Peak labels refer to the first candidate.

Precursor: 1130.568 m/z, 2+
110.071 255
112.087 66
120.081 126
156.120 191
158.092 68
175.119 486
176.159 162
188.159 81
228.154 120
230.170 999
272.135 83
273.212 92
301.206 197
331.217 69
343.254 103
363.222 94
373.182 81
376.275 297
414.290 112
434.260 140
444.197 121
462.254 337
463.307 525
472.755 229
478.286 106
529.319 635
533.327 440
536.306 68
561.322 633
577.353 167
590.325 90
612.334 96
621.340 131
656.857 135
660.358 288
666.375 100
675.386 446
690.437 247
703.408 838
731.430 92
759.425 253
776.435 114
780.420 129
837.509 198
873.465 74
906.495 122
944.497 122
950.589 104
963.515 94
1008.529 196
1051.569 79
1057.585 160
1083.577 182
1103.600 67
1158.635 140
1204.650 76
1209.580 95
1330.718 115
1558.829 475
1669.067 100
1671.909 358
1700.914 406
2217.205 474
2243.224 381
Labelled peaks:
m/z 120.081: imm. F
m/z 230.170: intact tag
m/z 273.212: a1
m/z 301.206: b1
m/z 376.275: y1
m/z 414.290: b2
m/z 463.307: y2
m/z 529.319: b3
m/z 660.358: b4
m/z 675.386: y4
m/z 731.430: a5
m/z 759.425: b5
m/z 776.435: y5
m/z 906.495: b6
m/z 963.515: b7
m/z 1051.569: y7
m/z 1209.580: b9
Call: [TMT6plex]-ALDMVFGMDQFTPDSK[TMT6plex]
How sure: 90%
PTMs: a TMT 6/10/11-plex tag on the N-terminus and a TMT 6/10/11-plex tag on K16; Chemical formula: C95[13C]8H160N20[15N]2O30S2; Calculated monoisotopic mass: 2259.1321 Da; Intensity explained: 32%; Protein: Uncharacterized protein (NEMVEDRAFT_v1g216814, A7SSK6); Organism: Nematostella vectensis; Precursor neutral mass: 2259.121 Da; Order not shown by the fragments: M8-D9, Q10-F11, P13-D14

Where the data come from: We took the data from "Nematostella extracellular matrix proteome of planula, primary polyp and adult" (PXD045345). Species sampled: Nematostella vectensis. Sample details: material: decellularized mesoglea (extracellular matrix). Digested with trypsin. Measurements were performed with Q Exactive as the instrument.